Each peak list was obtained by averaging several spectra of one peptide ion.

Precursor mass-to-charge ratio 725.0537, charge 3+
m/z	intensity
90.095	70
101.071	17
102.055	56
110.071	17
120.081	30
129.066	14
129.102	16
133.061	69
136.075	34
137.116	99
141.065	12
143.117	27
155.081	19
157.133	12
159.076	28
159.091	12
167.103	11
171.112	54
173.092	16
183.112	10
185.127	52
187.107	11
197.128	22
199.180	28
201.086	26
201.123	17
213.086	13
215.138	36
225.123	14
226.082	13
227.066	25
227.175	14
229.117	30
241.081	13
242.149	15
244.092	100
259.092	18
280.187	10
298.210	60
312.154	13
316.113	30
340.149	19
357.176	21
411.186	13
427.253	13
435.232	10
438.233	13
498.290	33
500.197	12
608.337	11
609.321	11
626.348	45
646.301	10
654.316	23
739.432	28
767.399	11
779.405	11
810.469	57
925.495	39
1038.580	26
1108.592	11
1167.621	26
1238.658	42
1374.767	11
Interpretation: LGEELDAAK[Label:13C(6)15N(2)]AELDALQAEIR[Label:13C(6)15N(4)], probability 99%
Elemental formula: C80[13C]12H155N19[15N]6O34 | Explained intensity: 39% | Protein's organism: Escherichia coli
Matched peaks:
185.127 y1
298.210 y2
427.253 y3
498.290 y4
626.348 y5
739.432 y6
810.469 y7
925.495 y8
1038.580 y9
1167.621 y10
1238.658 y11
1374.767 y12
171.112 b2
608.337 y5-H2O
609.321 y5-NH3
411.186 b4-H2O
143.117 a2
316.113 int. GEE
101.071 imm Q
102.055 imm E

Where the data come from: Sample from Escherichia coli. The fragments were produced by HCD.